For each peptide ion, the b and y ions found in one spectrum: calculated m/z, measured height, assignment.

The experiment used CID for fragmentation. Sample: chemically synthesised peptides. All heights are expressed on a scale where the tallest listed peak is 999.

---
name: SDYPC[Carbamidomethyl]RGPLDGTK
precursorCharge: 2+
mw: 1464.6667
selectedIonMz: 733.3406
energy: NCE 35
peak_mz: [248.16,305.18,344.19,366.13,390.16,418.67,420.21,422.24,463.18,502.25,523.74,533.29,550.78,581.25,609.76,630.35,632.31,660.29,687.37,779.31,836.34,843.47,933.39,1003.50,1046.47,1100.55,1161.50,1218.52,1263.61,1319.57,1378.64]
i: [5,125,3,5,4,3,27,4,3,11,5,17,97,6,6,15,999,15,68,23,12,10,5,8,34,39,180,12,1,20,1]
ion: ["y2","y3","y7++","b3","b6++","b7++","y4","y8++","b4","y9++","b9++","y5","y10++","b10++","b11++","y6","y11++","b12++","y7","b6","b7","y8","b8","y9","b9","y10","b10","b11","y11","b12","y12"]

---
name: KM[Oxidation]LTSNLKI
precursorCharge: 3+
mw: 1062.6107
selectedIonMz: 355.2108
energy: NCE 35
peak_mz: [130.60,132.10,187.14,195.11,244.17,245.64,260.20,276.14,287.68,289.15,346.18,373.28,389.22,394.75,402.72,466.77,487.32,490.27,574.36,577.30,691.34,804.43]
i: [7,77,21,13,251,317,128,118,309,203,999,508,106,28,112,392,672,244,200,202,35,32]
ion: ["y2++","y1","y3++","b3++","y4++","b4++","y2","b2","y5++","b5++","b6++","y3","b3","y7++","b7++","b8++","y4","b4","y5","b5","b6","b7"]

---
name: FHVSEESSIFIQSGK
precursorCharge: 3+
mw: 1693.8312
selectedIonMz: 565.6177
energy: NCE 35
peak_mz: [204.13,210.12,236.12,266.66,285.13,291.17,340.19,365.16,384.20,396.73,408.68,419.22,440.25,452.20,471.24,483.77,508.74,532.31,548.29,582.27,600.28,612.81,638.81,656.33,679.38,702.84,705.86,729.32,746.36,774.39,792.46,816.35,879.49,903.38,966.53,1016.47,1163.54,1276.62]
i: [20,2,3,17,11,132,203,21,11,100,74,165,85,110,25,55,687,330,222,312,15,11,264,30,999,306,41,41,152,14,83,61,37,131,33,121,12,1]
ion: ["y2","y4++","b4++","y5++","b2","y3","y6++","b6++","b3","y7++","b7++","y4","y8++","b8++","b4","y9++","b9++","y5","y10++","b10++","b5","y11++","b11++","y12++","y6","b12++","y13++","b6","b13++","y14++","y7","b7","y8","b8","y9","b9","b10","b11"]